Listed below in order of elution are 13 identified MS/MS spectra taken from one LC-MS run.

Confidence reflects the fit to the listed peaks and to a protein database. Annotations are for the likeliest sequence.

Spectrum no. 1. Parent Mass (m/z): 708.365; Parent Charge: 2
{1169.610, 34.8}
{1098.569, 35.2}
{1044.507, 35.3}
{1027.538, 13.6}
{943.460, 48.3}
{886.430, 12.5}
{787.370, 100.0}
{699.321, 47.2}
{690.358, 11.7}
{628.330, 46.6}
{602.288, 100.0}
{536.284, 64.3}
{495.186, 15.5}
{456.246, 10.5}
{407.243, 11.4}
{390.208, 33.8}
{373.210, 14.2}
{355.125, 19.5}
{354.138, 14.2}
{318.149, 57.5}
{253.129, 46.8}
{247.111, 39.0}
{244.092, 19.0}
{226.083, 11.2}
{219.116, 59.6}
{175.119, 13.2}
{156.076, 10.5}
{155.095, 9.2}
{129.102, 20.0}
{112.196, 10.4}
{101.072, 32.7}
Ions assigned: {"373.210": "y3 +PEK", "628.330": "y6 +PGT", "1027.538": "y10", "1098.569": "y11 +A", "1169.610": "y12 +A", "247.111": "b2 +M[+15.9949]V", "318.149": "b3 +A", "129.102": "y1-H2O", "456.246": "y4-H2O", "219.116": "a2"}
Potential peptides:
1) M[+15.9949]VAAAEAKPGTPEK (90%)
Modifications: oxidation on M1
Matched intensity: 33%
Apparently also in the isolation window: QDQTGVGQPDASGR/2 at m/z 708.33, with y1 175.119, b2 244.092, y4 390.208, y6 602.288, y8 787.370, y10 943.460, y11 1044.507

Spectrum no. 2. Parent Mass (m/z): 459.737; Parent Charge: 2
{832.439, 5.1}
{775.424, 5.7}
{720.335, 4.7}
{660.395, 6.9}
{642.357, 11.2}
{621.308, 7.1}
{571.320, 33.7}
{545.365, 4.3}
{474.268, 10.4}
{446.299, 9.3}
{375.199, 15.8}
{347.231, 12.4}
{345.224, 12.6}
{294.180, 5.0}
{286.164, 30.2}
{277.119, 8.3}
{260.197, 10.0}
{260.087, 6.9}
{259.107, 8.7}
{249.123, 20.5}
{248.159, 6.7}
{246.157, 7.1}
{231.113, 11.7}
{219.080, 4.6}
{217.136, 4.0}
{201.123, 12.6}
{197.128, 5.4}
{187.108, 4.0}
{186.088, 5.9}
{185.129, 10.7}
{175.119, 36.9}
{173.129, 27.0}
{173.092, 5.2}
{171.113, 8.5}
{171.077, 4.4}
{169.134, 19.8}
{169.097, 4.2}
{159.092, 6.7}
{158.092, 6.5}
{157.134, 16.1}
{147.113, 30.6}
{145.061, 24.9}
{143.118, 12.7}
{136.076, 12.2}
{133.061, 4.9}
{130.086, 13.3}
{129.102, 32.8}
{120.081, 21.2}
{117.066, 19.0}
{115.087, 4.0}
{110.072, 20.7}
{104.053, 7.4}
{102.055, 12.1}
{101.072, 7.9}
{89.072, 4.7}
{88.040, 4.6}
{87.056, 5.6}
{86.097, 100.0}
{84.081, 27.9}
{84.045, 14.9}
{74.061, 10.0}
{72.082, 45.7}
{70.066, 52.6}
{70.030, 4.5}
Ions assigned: {"175.119": "y1 +R", "375.199": "y3 +AE", "474.268": "y4 +V", "571.320": "y5 +P", "286.164": "y5^2", "642.357": "y6 +A", "277.119": "b2 +EF", "158.092": "y1-NH3", "259.107": "b2-H2O", "102.055": "a1", "249.123": "a2", "70.066": "imm. P", "72.082": "imm. V", "84.045": "imm. E-H2O", "120.081": "imm. F"}
Potential peptides:
1) EFAPVAER (99%)
Modifications: none
Matched intensity: 35%

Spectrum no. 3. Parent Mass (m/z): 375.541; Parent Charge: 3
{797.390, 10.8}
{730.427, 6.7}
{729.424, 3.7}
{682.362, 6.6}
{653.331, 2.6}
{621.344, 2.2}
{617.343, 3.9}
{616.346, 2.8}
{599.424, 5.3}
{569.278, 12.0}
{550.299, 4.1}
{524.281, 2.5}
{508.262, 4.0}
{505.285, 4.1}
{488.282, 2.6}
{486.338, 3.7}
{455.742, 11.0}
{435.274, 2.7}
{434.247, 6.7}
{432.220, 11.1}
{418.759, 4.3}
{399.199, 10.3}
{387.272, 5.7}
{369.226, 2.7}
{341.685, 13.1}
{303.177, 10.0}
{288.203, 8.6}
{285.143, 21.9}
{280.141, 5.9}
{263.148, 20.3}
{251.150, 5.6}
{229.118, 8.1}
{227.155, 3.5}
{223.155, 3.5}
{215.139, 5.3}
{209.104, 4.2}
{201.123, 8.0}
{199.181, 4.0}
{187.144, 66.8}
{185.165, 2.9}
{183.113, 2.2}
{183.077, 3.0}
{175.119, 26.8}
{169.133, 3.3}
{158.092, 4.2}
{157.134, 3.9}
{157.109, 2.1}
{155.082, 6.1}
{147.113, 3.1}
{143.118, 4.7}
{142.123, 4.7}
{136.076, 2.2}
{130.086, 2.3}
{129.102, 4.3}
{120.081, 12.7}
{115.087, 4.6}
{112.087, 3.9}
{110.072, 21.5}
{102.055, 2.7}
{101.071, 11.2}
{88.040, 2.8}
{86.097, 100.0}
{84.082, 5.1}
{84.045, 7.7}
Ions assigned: {"175.119": "y1 +R", "303.177": "y2 +Q", "432.220": "y3 +E", "569.278": "y4 +H", "285.143": "y4^2", "682.362": "y5 +L", "341.685": "y5^2", "797.390": "y6 +D", "399.199": "y6^2", "455.742": "y7^2 +I", "215.139": "b2 +TI", "157.109": "y1-H2O", "158.092": "y1-NH3", "187.144": "a2", "201.123": "internal ID-CO", "223.155": "internal LH-CO", "229.118": "internal ID", "251.150": "internal LH", "84.045": "imm. E-H2O", "86.097": "imm. L/I", "88.040": "imm. D", "101.071": "imm. Q", "102.055": "imm. E", "110.072": "imm. H", "112.087": "imm. R-NH3"}
Potential peptides:
1) TIIDLHEQR (99%)
Modifications: none
Matched intensity: 68%

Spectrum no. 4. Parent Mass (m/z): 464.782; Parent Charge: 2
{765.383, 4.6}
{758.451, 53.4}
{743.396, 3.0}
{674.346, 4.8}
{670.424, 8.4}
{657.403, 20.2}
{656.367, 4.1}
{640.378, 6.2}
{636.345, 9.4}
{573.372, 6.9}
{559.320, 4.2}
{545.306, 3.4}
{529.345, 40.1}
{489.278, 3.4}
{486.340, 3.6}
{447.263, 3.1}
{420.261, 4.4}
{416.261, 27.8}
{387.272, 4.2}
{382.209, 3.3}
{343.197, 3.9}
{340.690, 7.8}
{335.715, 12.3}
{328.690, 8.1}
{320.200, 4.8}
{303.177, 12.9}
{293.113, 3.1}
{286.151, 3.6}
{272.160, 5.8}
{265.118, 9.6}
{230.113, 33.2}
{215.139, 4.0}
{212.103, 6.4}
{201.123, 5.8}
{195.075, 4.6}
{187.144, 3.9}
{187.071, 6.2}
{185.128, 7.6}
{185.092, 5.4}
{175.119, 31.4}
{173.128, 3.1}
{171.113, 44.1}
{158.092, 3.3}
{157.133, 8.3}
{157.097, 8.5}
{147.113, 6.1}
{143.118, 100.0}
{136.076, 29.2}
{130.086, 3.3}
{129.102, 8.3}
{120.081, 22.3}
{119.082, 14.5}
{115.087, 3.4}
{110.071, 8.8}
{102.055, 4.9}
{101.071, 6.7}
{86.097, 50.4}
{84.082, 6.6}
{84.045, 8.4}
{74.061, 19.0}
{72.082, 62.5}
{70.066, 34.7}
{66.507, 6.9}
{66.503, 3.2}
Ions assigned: {"175.119": "y1 +R", "303.177": "y2 +Q", "416.261": "y3 +L", "529.345": "y4 +I", "657.403": "y5 +Q", "758.451": "y6 +T", "171.113": "b2 +AV", "272.160": "b3 +T", "158.092": "y1-NH3", "286.151": "y2-NH3", "640.378": "y5-NH3", "420.261": "y7-H2O^2", "382.209": "b4-H2O", "143.118": "a2", "173.128": "internal VT-CO", "201.123": "internal VT", "212.103": "internal TQ-H2O", "230.113": "internal TQ", "343.197": "internal TQI", "72.082": "imm. V", "74.061": "imm. T", "84.045": "imm. Q-NH3", "86.097": "imm. L/I", "101.071": "imm. Q"}
Potential peptides:
1) AVTQILQR (99%)
Modifications: none
Matched intensity: 64%

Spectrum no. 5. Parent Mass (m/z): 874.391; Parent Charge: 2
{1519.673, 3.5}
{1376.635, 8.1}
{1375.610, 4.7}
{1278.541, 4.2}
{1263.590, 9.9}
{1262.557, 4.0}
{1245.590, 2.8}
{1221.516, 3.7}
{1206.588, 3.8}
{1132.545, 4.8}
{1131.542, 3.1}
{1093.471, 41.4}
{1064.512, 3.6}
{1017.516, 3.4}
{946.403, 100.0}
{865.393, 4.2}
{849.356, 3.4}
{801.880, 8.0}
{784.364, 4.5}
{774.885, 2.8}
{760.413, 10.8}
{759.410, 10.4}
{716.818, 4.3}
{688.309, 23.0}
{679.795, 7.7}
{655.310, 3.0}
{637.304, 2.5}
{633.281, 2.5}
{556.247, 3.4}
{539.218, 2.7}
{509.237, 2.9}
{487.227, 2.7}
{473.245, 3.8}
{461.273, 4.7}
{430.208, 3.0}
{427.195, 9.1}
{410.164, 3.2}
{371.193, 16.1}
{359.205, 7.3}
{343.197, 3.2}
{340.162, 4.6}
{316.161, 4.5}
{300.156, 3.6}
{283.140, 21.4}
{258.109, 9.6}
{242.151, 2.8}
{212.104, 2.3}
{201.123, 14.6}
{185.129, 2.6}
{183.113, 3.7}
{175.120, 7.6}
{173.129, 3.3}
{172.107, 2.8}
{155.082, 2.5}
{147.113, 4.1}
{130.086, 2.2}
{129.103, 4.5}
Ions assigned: {"175.120": "y1 +R", "359.205": "y3 +PS", "473.245": "y4 +N", "633.281": "y5 +C[+57.0215]", "849.356": "y7 +SE", "946.403": "y8 +P", "1093.471": "y9 +F", "1221.516": "y10 +Q", "1278.541": "y11 +G", "1375.610": "y12 +P", "688.309": "y12^2", "716.818": "y13^2 +G", "1519.673": "y14 +S", "655.310": "b7", "679.795": "y12-NH3^2", "509.237": "b6-H2O", "637.304": "b7-H2O", "784.364": "b8-H2O", "201.123": "a2", "865.393": "p-H2O^2", "155.082": "internal GP", "212.104": "internal NP", "283.140": "internal PGQ", "340.162": "internal GPGQ", "430.208": "internal PGQF"}
Potential peptides:
1) EVSGPGQFPSEC[+57.0215]NPSR (99%)
Modifications: carbamidomethylation on C12
Matched intensity: 63%

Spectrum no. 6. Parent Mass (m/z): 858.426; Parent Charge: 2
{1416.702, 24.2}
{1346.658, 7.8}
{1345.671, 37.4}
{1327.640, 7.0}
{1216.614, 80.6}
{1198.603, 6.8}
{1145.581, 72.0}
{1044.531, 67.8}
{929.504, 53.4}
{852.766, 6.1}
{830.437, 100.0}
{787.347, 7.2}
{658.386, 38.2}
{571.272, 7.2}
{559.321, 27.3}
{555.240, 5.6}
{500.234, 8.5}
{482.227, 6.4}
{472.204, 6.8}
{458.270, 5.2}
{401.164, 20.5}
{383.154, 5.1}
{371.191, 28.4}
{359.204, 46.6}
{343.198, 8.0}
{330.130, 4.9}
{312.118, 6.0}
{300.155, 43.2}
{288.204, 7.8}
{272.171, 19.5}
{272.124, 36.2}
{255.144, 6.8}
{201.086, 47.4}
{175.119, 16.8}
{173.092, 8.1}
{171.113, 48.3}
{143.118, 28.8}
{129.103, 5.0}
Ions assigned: {"175.119": "y1 +R", "272.171": "y2 +P", "359.204": "y3 +S", "458.270": "y4 +V", "559.321": "y5 +T", "658.386": "y6 +V", "830.437": "y8 +GD", "929.504": "y9 +V", "1044.531": "y10 +D", "1145.581": "y11 +T", "1216.614": "y12 +A", "1345.671": "y13 +E", "1416.702": "y14 +A", "171.113": "b2 +VA", "300.155": "b3 +E", "371.191": "b4 +A", "500.234": "b5 +E", "571.272": "b6 +A", "787.347": "b8 +TD", "255.144": "y2-NH3", "1198.603": "y12-H2O", "1327.640": "y13-H2O", "482.227": "b5-H2O", "143.118": "a2", "343.198": "a4", "173.092": "internal AT", "201.086": "internal AE", "272.124": "internal AEA", "312.118": "internal EAE-H2O", "330.130": "internal EAE", "401.164": "internal AEAE"}
Potential peptides:
1) VAEAEATDVGDVTVSPR (99%)
Modifications: none
Matched intensity: 95%

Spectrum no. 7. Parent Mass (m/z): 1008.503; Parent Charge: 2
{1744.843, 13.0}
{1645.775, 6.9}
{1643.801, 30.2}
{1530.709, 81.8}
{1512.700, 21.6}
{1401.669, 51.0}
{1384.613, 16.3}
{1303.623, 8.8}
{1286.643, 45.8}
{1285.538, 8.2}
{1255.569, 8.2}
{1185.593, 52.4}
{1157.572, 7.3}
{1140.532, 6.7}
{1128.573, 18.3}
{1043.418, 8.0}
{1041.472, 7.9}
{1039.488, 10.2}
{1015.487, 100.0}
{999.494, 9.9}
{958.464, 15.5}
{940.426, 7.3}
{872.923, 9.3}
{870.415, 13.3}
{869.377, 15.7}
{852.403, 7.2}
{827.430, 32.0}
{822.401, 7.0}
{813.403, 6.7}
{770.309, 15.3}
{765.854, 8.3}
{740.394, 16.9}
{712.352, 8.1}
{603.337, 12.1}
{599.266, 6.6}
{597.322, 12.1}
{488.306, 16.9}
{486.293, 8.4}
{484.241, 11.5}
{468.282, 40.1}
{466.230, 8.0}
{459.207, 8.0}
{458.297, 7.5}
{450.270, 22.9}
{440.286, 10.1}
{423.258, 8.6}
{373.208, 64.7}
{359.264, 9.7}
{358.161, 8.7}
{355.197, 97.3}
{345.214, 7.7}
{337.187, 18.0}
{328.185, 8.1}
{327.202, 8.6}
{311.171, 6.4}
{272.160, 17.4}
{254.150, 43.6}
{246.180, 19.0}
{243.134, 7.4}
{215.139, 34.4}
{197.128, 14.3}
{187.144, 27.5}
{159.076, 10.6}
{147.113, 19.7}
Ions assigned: {"147.113": "y1 +K", "246.180": "y2 +V", "359.264": "y3 +L", "488.306": "y4 +E", "603.337": "y5 +D", "740.394": "y6 +H", "827.430": "y7 +S", "958.464": "y8 +M", "1015.487": "y9 +G", "1128.573": "y10 +I", "1185.593": "y11 +G", "1286.643": "y12 +T", "1401.669": "y13 +D", "1530.709": "y14 +E", "765.854": "y14^2", "1643.801": "y15 +I", "822.401": "y15^2", "1744.843": "y16 +T", "872.923": "y16^2", "159.076": "b2 +GT", "272.160": "b3 +L", "373.208": "b4 +T", "486.293": "b5 +I", "1512.700": "y14-H2O", "254.150": "b3-H2O", "355.197": "b4-H2O", "468.282": "b5-H2O", "597.322": "b6-H2O", "712.352": "b7-H2O", "813.403": "b8-H2O", "870.415": "b9-H2O", "345.214": "a4", "458.297": "a5", "999.494": "p-H2O^2", "187.144": "internal TL-CO", "197.128": "internal TL-H2O", "215.139": "internal TL", "243.134": "internal IE", "358.161": "internal IED", "459.207": "internal TIED"}
Potential peptides:
1) GTLTIEDTGIGMSHDELVK (99%)
Modifications: none
Matched intensity: 81%

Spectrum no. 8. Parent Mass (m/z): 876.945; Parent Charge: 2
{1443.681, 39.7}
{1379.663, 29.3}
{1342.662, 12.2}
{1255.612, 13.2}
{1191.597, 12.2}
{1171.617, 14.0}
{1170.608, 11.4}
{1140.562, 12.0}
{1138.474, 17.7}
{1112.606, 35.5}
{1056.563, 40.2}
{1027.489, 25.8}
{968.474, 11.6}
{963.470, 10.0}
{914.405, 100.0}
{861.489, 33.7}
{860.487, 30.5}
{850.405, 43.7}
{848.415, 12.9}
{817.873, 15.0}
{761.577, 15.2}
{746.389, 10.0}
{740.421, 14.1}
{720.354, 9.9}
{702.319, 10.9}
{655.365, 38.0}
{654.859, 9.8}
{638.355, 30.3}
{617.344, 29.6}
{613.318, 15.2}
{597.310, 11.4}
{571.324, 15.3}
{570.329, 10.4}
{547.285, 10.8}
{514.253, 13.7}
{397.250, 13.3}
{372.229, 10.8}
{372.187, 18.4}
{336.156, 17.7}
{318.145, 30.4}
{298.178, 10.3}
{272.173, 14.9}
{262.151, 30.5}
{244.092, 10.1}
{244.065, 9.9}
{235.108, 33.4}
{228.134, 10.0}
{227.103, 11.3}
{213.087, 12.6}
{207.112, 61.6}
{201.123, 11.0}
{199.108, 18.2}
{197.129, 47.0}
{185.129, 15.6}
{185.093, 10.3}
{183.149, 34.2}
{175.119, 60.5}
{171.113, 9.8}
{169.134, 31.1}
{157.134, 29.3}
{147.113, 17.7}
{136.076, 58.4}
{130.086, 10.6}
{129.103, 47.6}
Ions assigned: {"175.119": "y1 +R", "272.173": "y2 +P", "702.319": "y6", "914.405": "y8 +PD", "1027.489": "y9 +I", "514.253": "y9^2", "1140.562": "y10 +I", "1443.681": "y13 +STD", "197.129": "b2 +VP", "397.250": "b4 +IS", "613.318": "b6 +TD", "1255.612": "b12", "850.405": "y8-CH4SO", "1191.597": "y11-CH4SO", "169.134": "a2", "298.178": "internal PIS"}
Potential peptides:
1) VPISTDIIPDM[+15.9949]GPEPR (99%)
Modifications: oxidation on M11
Matched intensity: 32%

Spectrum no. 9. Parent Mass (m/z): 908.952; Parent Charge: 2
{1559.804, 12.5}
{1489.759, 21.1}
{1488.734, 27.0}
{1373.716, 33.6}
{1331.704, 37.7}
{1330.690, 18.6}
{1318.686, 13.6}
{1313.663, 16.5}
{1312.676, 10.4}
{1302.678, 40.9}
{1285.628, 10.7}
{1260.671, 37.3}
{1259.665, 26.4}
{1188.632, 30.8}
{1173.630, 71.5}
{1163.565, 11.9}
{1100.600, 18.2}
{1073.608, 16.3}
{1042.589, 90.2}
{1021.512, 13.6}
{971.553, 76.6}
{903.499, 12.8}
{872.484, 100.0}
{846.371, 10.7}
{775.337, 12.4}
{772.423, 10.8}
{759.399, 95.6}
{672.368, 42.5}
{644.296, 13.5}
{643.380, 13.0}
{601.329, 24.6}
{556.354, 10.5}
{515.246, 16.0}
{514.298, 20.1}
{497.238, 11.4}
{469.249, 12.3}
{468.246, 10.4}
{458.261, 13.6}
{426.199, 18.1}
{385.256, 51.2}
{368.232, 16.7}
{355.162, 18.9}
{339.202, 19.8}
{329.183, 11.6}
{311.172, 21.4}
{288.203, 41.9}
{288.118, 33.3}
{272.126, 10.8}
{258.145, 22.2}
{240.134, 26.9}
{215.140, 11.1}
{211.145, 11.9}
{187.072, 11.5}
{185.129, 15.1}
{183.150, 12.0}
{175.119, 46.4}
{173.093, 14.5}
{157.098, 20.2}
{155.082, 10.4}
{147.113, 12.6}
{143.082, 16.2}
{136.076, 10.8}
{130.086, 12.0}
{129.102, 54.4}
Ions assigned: {"175.119": "y1 +R", "288.203": "y2 +I", "385.256": "y3 +P", "514.298": "y4 +E", "601.329": "y5 +S", "672.368": "y6 +A", "759.399": "y7 +S", "872.484": "y8 +L", "971.553": "y9 +V", "1042.589": "y10 +A", "1173.630": "y11 +M", "1302.678": "y12 +E", "1373.716": "y13 +A", "1488.734": "y14 +D", "157.098": "b2 +GV", "258.145": "b3 +T", "329.183": "b4 +A", "515.246": "b6 +DA", "775.337": "b8 +EM", "846.371": "b9 +A", "368.232": "y3-NH3", "240.134": "b3-H2O", "311.172": "b4-H2O", "426.199": "b5-H2O", "497.238": "b6-H2O", "129.102": "a2", "155.082": "internal TA-H2O", "173.093": "internal TA", "183.150": "internal PI-CO", "187.072": "internal AD", "211.145": "internal PI", "288.118": "internal TAD"}
Potential peptides:
1) GVTADAEMAVLSASEPIR (90%)
Modifications: none
Matched intensity: 68%

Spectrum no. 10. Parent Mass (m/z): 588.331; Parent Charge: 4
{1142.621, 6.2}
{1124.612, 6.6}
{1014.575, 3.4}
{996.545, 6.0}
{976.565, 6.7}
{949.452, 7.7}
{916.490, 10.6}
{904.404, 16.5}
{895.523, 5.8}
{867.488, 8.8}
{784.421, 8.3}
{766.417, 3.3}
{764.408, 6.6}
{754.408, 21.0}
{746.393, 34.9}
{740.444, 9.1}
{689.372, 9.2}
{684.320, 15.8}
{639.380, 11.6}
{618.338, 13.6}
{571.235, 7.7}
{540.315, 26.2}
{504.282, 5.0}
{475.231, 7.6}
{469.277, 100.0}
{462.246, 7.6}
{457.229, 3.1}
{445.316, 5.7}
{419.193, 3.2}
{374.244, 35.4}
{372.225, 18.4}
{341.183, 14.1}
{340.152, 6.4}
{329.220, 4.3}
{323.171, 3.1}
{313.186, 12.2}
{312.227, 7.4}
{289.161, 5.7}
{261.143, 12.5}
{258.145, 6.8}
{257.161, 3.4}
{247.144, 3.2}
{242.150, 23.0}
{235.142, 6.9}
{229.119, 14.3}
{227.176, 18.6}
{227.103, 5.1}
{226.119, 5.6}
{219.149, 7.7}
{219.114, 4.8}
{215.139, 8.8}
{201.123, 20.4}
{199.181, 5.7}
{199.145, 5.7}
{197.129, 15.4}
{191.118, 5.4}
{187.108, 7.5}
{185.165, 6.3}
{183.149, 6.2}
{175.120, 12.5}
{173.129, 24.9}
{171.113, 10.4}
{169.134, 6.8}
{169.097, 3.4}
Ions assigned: {"372.225": "y3 +PQK", "469.277": "y4 +P", "235.142": "y4^2", "540.315": "y5 +A", "639.380": "y6 +V", "754.408": "y7 +D", "867.488": "y8 +L", "996.545": "y9 +E", "242.150": "b3 +AAV", "313.186": "b4 +A", "1142.621": "b12", "257.161": "y2-H2O", "258.145": "y2-NH3", "1124.612": "b12-H2O", "323.171": "internal PPQ", "419.193": "internal AFEA", "457.229": "internal VELD"}
Potential peptides:
1) AAVAFEAGKPLSIVELDVAPPQK (90%)
Modifications: none
Matched intensity: 36%

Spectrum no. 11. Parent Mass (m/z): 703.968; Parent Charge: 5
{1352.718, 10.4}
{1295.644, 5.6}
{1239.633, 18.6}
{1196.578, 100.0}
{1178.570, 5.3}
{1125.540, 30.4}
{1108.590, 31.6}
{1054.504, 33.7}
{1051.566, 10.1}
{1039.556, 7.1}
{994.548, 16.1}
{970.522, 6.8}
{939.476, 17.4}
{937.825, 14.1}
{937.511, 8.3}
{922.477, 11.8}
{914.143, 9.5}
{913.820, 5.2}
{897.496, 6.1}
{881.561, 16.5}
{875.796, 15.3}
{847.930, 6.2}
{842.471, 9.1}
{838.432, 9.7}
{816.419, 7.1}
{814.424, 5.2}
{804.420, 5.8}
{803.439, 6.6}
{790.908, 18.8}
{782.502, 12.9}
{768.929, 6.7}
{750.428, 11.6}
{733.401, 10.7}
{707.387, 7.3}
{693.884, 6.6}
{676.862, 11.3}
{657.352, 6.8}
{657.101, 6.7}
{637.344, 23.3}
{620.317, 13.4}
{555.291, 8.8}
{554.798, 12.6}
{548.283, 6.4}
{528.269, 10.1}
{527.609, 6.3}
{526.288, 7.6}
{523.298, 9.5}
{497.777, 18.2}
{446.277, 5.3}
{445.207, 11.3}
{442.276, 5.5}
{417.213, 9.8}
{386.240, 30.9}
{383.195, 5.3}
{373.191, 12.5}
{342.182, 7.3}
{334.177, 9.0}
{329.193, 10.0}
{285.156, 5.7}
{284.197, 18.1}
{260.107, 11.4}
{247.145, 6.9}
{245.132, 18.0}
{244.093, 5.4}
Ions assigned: {"386.240": "y4", "523.298": "y5 +H", "637.344": "y6 +N", "750.428": "y7 +I", "897.496": "y8 +F", "994.548": "y9 +P", "497.777": "y9^2", "1051.566": "y10 +G", "526.288": "y10^2", "1108.590": "y11 +G", "554.798": "y11^2", "1239.633": "y12 +M", "620.317": "y12^2", "1352.718": "y13 +L", "676.862": "y13^2", "527.609": "y15^3 +PM", "847.930": "y16^2 +N", "1039.556": "y20^2", "875.796": "y25^3", "913.820": "y26^3 +N", "970.522": "y28^3 +VA", "245.132": "b2 +LM", "373.191": "b3 +Q", "733.401": "y7-NH3", "838.432": "b16-H2O^2", "247.145": "internal FV", "260.107": "internal MQ", "285.156": "internal VAN", "334.177": "internal SFV", "342.182": "internal PML", "548.283": "internal PDVHV"}
Potential peptides:
1) LMQSFVANPDVHVAALKNPMLMGGPFINHPAAK (99%)
Modifications: none
Matched intensity: 46%
Apparently also in the isolation window: LVAADTMNFWIK/2 at m/z 704.87, with b3 284.197, y3 446.277, y5 707.387, y7 939.476, y8 1054.504, y9 1125.540, y10 1196.578, y11 1295.644

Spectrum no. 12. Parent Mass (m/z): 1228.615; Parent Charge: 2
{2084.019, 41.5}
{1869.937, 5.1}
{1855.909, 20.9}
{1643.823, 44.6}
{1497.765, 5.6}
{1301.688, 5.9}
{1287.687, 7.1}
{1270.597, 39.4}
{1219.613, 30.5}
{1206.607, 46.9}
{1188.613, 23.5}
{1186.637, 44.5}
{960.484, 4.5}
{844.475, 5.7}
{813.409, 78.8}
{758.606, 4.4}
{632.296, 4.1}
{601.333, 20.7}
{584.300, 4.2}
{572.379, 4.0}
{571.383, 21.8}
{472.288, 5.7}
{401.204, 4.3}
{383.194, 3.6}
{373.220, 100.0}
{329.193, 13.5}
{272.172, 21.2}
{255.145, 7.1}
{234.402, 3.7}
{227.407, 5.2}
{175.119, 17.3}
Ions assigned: {"175.119": "y1 +R", "272.172": "y2 +P", "373.220": "y3 +T", "632.296": "y6 +GSD", "960.484": "y9 +SQL", "1186.637": "y11 +LL", "1301.688": "y12 +D", "1643.823": "y16", "1855.909": "y18 +PD", "472.288": "b4", "601.333": "b5 +E", "813.409": "b7 +PD", "1270.597": "b12", "2084.019": "b20", "255.145": "y2-NH3", "584.300": "b5-NH3", "1219.613": "p-H2O^2"}
Potential peptides:
1) TTLREPDAAAEDLLSQLGSDTPR (90%)
Modifications: none
Matched intensity: 76%

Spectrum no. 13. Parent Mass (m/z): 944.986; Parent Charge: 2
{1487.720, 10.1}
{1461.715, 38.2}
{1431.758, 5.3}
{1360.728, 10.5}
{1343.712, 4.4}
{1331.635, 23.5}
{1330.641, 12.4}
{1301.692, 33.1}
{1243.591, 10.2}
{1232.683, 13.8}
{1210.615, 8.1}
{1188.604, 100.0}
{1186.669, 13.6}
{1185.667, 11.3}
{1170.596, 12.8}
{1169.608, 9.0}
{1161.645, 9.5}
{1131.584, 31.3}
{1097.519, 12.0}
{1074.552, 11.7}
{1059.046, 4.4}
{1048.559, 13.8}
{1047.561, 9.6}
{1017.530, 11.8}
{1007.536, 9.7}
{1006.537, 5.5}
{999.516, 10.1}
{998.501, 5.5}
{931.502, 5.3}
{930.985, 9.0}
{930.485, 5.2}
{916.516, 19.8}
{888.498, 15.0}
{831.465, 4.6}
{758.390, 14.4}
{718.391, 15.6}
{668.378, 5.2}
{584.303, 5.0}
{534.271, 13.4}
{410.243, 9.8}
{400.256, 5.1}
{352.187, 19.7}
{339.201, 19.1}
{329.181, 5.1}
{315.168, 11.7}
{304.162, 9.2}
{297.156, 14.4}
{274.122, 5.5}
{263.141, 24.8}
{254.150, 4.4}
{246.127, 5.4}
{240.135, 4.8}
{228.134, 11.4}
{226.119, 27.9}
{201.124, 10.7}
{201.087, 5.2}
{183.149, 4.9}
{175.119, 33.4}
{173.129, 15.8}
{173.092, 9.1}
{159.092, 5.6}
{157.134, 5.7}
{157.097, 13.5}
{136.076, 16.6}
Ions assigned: {"175.119": "y1 +R", "304.162": "y2 +E", "534.271": "y4 +MV", "718.391": "y6 +AL", "888.498": "y8 +GI", "1074.552": "y10 +GE", "1131.584": "y11 +G", "1188.604": "y12 +G", "1301.692": "y13 +I", "1461.715": "y14 +C[+57.0215]", "157.097": "b2 +GV", "228.134": "b3 +A", "315.168": "b4 +S", "758.390": "b8", "1170.596": "y12-H2O", "297.156": "b4-H2O", "410.243": "b5-H2O", "173.129": "internal SL-CO", "201.124": "internal SL", "246.127": "internal LC[+57.0215]-CO", "274.122": "internal LC[+57.0215]"}
Potential peptides:
1) GVASLC[+57.0215]IGGGEGIALMVER (99%)
Modifications: carbamidomethylation on C6
Matched intensity: 49%

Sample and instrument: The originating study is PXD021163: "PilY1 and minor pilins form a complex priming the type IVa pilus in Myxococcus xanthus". Sample origin: Myxococcus xanthus DK 1622. Experimental condition: strain: DK1622 derivative. The proteins underwent trypsin digestion. Instrument used: Q Exactive.